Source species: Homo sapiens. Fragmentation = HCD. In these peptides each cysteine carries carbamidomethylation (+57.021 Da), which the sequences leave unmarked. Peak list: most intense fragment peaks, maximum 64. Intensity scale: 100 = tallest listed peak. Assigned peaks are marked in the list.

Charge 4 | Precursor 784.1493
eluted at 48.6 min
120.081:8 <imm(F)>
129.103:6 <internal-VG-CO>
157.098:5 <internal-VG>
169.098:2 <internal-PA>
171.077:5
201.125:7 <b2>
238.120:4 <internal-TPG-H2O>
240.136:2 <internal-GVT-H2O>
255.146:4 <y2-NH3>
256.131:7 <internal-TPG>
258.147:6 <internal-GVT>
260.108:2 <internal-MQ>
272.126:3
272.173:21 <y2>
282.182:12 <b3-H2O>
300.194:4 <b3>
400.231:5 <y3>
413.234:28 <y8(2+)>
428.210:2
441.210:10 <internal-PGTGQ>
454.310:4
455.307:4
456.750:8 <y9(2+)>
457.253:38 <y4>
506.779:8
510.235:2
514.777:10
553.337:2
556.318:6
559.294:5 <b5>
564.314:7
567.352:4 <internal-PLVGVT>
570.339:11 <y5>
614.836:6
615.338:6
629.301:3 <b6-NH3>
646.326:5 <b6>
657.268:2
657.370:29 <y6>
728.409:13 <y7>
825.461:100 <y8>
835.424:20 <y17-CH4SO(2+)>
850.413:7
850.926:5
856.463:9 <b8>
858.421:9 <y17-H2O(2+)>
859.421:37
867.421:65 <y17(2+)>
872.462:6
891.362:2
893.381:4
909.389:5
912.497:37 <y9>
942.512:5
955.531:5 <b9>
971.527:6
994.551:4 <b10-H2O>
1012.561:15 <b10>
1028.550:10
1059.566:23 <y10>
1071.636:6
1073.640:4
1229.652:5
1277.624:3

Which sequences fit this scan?
ISVMQSPLVGVTSTPGTGQSM[Oxidation]FSPASIGQPR
Chance of being right: 0.98

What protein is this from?
Nucleoporin NUP35 (NUP35, Q8NFH5), residues 116 to 146.

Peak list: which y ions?
y2, y3, y4, y5, y6, y7, y8, y9, y10 and y17.

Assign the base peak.
The ion observed at m/z 825.461 is y8. It represents the last 8 residues (PASIGQPR), charge 1+.